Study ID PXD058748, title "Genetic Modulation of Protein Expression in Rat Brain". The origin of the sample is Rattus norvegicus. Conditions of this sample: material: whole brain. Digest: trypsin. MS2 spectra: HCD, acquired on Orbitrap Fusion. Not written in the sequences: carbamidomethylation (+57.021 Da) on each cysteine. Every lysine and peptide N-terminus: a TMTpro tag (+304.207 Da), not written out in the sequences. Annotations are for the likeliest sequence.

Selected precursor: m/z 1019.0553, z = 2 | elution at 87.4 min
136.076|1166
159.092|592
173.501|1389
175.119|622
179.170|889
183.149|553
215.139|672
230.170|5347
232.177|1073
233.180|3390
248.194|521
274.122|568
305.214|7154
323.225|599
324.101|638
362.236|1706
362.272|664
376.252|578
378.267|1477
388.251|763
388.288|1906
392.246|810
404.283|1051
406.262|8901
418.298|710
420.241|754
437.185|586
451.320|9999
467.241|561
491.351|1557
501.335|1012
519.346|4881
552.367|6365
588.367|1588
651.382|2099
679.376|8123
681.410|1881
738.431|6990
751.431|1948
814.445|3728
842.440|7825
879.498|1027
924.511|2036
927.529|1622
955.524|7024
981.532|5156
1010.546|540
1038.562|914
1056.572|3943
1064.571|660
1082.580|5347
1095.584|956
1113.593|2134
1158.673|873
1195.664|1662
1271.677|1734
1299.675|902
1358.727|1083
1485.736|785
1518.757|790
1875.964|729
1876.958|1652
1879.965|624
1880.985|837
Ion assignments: 136.08: Imm-Y, 159.09: Imm-W, 215.14: internal IT, 274.12: internal LC, 305.21: cleaved tag, 324.10: internal CY, 378.27: a1, 406.26: b1, 437.19: internal LCY, 451.32: y1, 491.35: a2, 501.34: b2-H2O, 519.35: b2, 552.37: y2, 651.38: a3, 679.38: b3, 681.41: y3, 738.43: y4, 814.45: a4, 842.44: b4, 924.51: y5, 927.53: a5, 955.52: b5, 981.53: y6, 1010.55: p-NH3++, 1038.56: b6-H2O, 1056.57: b6, 1064.57: y7-H2O, 1082.58: y7, 1095.58: b7-H2O, 1113.59: b7, 1195.66: y8, 1271.68: a8, 1299.68: b8, 1358.73: y9, 1485.74: b10, 1518.76: y10
Proposed peptide: TLCYITGWGETK [almost certain]
Monoisotopic mass: 2036.0898 Da
Matched intensity: 77%
Bond coverage: 11 of 11
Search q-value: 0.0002
Species: Rattus norvegicus
Observed mass: 2036.096 Da
Stretches of unproven order: none